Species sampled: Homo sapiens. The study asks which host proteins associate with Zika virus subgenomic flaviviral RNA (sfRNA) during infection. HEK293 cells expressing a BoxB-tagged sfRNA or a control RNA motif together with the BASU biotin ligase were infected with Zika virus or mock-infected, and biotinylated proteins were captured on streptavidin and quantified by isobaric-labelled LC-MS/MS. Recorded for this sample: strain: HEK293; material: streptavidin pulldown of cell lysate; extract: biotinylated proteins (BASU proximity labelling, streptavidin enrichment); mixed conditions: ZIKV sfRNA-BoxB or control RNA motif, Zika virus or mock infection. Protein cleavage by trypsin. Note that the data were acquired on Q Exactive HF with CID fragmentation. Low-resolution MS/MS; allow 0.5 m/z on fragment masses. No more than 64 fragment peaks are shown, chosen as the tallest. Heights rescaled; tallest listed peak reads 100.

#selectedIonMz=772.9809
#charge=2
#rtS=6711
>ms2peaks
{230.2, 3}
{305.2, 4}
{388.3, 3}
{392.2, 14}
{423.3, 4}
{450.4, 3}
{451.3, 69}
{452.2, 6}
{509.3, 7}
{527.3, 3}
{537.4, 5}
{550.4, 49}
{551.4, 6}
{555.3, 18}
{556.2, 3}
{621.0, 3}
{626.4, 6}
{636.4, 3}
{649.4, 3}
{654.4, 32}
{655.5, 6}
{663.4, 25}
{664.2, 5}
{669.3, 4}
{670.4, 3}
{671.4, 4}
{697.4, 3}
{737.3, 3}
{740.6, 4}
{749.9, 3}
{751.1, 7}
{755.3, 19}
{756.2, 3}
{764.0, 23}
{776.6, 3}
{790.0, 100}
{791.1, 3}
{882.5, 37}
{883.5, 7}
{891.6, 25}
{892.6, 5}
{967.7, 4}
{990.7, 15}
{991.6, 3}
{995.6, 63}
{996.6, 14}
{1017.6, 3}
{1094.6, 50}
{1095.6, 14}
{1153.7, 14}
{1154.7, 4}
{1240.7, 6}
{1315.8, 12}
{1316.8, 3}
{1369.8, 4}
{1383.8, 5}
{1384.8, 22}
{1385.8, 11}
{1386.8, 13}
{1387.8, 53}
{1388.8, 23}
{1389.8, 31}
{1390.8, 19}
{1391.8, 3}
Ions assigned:
451.3	y1 +K(tmtpro)
550.4	y2 +V
663.4	y3 +L
776.6	y4 +L
891.6	y5 +D
990.7	y6 +V
1153.7	y7 +Y
392.2	b1 +(tmtpro)-S
555.3	b2 +Y
654.4	b3 +V
882.5	b5 +DL
995.6	b6 +L
1094.6	b7 +V
537.4	b2-18
636.4	b3-18
527.3	a2
626.4	a3
967.7	a6
764.0	precursor-18(2+)
452.2	y1 M+1
551.4	y2 M+1
556.2	b2 M+1
655.5	b3 M+1
664.2	y3 M+1
883.5	b5 M+1
892.6	y5 M+1
991.6	y6 M+1
996.6	b6 M+1
1095.6	b7 M+1
1154.7	y7 M+1
Assignment: (tmtpro)-SYVDLLVK(tmtpro) (prob. 99%)
PTMs: a TMTpro tag on the N-terminus and a TMTpro tag on K8 | Backbone bonds with an ion: 7 of 7 | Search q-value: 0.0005 | From protein: Little elongation complex subunit 2 (ICE2, Q659A1) | Position in protein: 107-114 | Order not fixed by the main ion series: none